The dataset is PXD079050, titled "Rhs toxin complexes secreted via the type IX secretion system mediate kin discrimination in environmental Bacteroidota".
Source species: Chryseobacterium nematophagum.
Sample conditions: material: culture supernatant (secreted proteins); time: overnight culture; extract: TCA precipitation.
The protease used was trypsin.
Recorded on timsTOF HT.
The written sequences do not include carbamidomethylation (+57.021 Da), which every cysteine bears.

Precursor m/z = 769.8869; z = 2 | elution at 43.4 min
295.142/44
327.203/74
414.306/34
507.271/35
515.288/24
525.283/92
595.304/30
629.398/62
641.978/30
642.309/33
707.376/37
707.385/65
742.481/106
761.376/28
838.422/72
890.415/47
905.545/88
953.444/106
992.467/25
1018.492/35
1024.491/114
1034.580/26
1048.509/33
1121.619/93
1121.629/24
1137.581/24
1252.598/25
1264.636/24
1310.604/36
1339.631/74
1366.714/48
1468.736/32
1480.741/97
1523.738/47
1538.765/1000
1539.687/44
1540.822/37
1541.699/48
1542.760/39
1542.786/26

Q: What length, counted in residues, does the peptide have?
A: 14 residues in total.

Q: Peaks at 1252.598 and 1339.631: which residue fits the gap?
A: Measured gap 87.033 versus residue mass 87.032: a match to serine (S).

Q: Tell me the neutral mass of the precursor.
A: 1537.759 Da = 2 × (m/z − 1.00728).

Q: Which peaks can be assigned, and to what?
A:
507.271,y4
707.385,y6
838.422,y7
953.444,y8
1024.491,y9
1137.581,y10
1252.598,y11
1339.631,y12
515.288,b5
761.376,parent-NH3²⁺
1538.765,parent

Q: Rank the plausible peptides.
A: AKSDIADMLSGFQR
Probability: 99%

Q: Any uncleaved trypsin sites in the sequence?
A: 1 missed, following K2.

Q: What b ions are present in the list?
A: b5.